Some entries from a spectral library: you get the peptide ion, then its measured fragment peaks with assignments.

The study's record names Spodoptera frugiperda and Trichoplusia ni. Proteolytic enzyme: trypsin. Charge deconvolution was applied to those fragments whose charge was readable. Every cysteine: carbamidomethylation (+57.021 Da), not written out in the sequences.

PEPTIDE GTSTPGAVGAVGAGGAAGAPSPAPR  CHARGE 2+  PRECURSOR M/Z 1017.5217
155.077	6	?
159.072	7	?
171.071	4	?
172.103	5	?
175.114	4	?
210.081	5	?
226.112	21	?
228.092	4	?
243.139	4	?
255.139	4	?
256.120	3	?
270.103	4	?
272.165	8	?
283.133	5	?
284.120	3	?
288.196	6	?
297.186	19	?
311.128	6	?
325.179	20	?
329.138	8	?
334.099	12	?
354.170	4	?
354.208	4	?
366.175	3	?
382.209	6	int PGAVG
423.255	9	?
424.151	3	?
425.253	5	?
440.261	8	y4
453.247	18	int PGAVGA
465.238	4	?
524.322	4	?
531.195	3	?
536.242	7	?
552.303	13	?
554.249	4	?
594.181	4	?
595.192	7	?
607.321	3	y6-NH3
624.346	26	y6
635.314	7	?
653.324	6	b8-H2O
694.253	5	?
695.373	4	?
752.405	12	y8
763.372	3	?
823.441	11	y9
838.417	3	?
865.422	3	?
894.480	6	y10
951.501	7	y11
952.466	5	?
953.446	44	?
1008.520	36	y12
1079.557	18	y13
1136.580	100	y14
1235.648	44	y15
1306.685	20	y16
1363.707	100	y17
1462.774	34	y18
1533.810	5	y19
1590.837	8	y20
1669.867	4	y21-H2O
1687.884	54	y21
Confidence: near certain

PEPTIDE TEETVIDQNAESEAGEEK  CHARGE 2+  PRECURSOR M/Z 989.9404
129.102	10	y1-H2O
130.086	6	y1-NH3
140.071	5	?
147.113	12	y1
173.128	9	int TV-CO
183.113	5	int TV-H2O
185.092	9	?
185.165	6	?
187.071	7	int GE
195.076	5	?
201.124	15	int TV
203.103	43	a2
213.087	30	b2-H2O
227.103	14	?
231.097	100	b2
241.082	5	int EE-H2O
244.093	5	int DQ
258.145	13	y2-H2O
259.092	11	int EE
276.155	18	y2
284.160	5	?
285.142	5	?
312.155	22	int ETV-H2O
324.119	11	?
326.172	13	?
330.167	9	int ETV
342.129	22	b3-H2O
360.140	43	b3
387.191	6	y3-H2O
395.192	12	?
399.150	5	?
413.203	9	?
414.187	8	?
425.167	13	?
426.157	6	?
429.173	7	int DQNA
441.198	7	?
443.177	70	b4-H2O
461.188	27	b4
462.222	30	y4
497.227	7	?
514.252	8	?
515.243	7	y5-H2O
524.235	18	?
532.262	8	a5
533.257	43	y5
542.247	41	b5-H2O
560.257	12	b5
655.335	5	b6-H2O
662.299	17	y6
749.329	31	y7
750.320	8	?
878.373	22	y8
949.407	30	y9
1046.426	5	y10-NH3
1063.452	28	y10
1174.487	22	y11-NH3
1191.512	18	y11
1289.520	9	y12-NH3
1306.538	61	y12
1402.598	6	y13-NH3
1419.622	56	y13
1518.691	10	y14
1619.738	6	y15
Confidence: near certain

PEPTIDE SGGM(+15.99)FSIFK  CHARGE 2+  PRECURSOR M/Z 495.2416
110.072	2	?
115.087	2	?
117.066	7	a2
120.081	10	F immonium
124.040	4	?
129.102	11	y1-H2O
130.086	9	y1-NH3
136.076	2	?
141.066	2	?
142.123	5	?
143.118	4	?
145.061	8	b2
147.113	13	y1
159.092	2	?
169.134	2	?
174.055	2	?
175.119	3	?
185.165	2	?
187.144	100	?
188.038	2	?
191.081	2	?
197.128	2	?
199.180	2	?
201.123	3	?
202.082	8	b3
205.064	3	?
215.139	22	?
246.181	3	?
262.086	2	?
262.138	3	?
276.171	2	y2-H2O
288.134	3	?
294.181	14	y2
316.130	21	?
330.181	2	?
341.178	3	?
345.223	1	?
348.191	1	?
349.117	2	b4
359.195	6	?
387.203	3	?
407.265	2	y3
415.198	12	?
417.176	2	?
427.161	2	?
447.224	9	?
460.253	1	?
464.251	3	?
488.251	1	?
516.247	2	?
543.293	1	?
561.303	43	?
618.324	1	?
641.366	8	y5
662.350	9	?
672.333	3	?
698.457	2	?
700.418	1	?
724.403	4	y6-CH4SO
757.424	5	?
775.433	10	?
781.424	7	y7-CH4SO
838.445	6	y8-CH4SO
877.514	1	?
Confidence: near certain